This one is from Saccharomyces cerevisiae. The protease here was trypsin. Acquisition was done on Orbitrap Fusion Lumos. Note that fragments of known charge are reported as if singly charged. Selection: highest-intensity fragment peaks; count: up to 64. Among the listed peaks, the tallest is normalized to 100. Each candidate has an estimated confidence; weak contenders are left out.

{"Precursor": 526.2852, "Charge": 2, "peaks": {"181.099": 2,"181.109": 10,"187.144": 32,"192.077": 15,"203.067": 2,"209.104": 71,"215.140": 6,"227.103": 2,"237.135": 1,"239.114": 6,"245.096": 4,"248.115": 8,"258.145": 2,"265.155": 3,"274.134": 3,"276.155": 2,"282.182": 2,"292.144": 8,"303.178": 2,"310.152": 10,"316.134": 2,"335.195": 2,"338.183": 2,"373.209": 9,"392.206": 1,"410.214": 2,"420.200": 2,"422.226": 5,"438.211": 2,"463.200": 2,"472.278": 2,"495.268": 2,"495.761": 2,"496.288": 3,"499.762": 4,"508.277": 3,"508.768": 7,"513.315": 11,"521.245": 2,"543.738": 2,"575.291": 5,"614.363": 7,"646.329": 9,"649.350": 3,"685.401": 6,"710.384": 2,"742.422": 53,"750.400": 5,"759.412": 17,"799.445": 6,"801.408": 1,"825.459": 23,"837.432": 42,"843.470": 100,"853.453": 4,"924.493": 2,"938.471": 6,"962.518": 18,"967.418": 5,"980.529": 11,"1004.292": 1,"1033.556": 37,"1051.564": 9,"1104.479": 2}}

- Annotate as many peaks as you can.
  m/z 335.195: y3 +STK
m/z 422.226: y4 +S
m/z 649.350: y6 +NL
m/z 750.400: y7 +T
m/z 837.432: y8 +S
m/z 215.140: b2 +TL
m/z 410.214: y8-H2O++
m/z 187.144: a2
m/z 1051.564: precursor

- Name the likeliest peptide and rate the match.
  TLSTNLSSTK
P(correct): 98%